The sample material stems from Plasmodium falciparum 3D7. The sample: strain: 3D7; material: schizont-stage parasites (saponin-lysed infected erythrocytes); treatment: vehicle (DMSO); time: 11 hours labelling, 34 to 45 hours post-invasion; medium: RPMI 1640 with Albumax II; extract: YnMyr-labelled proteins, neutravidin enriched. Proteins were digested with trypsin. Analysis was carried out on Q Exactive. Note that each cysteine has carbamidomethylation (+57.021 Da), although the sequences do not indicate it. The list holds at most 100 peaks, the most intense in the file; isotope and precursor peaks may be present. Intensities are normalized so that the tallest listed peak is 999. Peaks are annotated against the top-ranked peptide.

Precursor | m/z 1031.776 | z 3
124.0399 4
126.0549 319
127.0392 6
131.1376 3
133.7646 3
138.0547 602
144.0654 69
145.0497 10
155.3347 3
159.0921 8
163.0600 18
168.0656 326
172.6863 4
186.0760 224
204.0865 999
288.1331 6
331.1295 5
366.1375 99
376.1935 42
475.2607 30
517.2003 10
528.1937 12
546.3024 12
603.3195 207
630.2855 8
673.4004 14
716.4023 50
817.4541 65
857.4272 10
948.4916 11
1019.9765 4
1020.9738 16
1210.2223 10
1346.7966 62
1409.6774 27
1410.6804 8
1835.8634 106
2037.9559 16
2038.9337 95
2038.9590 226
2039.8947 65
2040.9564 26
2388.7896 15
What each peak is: 376.19: y3, 475.26: y4, 546.30: y5, 603.32: y6, 716.40: y7, 817.45: y8, 948.49: y9, 138.05: HexNAc fragment oxonium, 144.07: HexNAc fragment oxonium, 168.07: HexNAc-2H2O oxonium, 186.08: HexNAc-H2O oxonium, 204.09: HexNAc oxonium, 366.14: HexHexNAc oxonium, 528.19: Hex2HexNAc oxonium, 1835.86: Y0, 2038.96: Y1
Top candidate: WTNDLGSN(HexNAc3Hex4)MTIGAVNSR
Assignment confidence: fairly confident, 90%
Also possible: none in contention
Theoretical neutral mass: 3092.3126 Da | Share of listed intensity explained: 80% | Bond coverage: 7 of 16 | Protein match: Avidin (AVD, P02701) | Residues: 34-50 | Species: Gallus gallus | Neutral mass: 3092.306 Da | Order taken from the database: W1-N8, N15-R17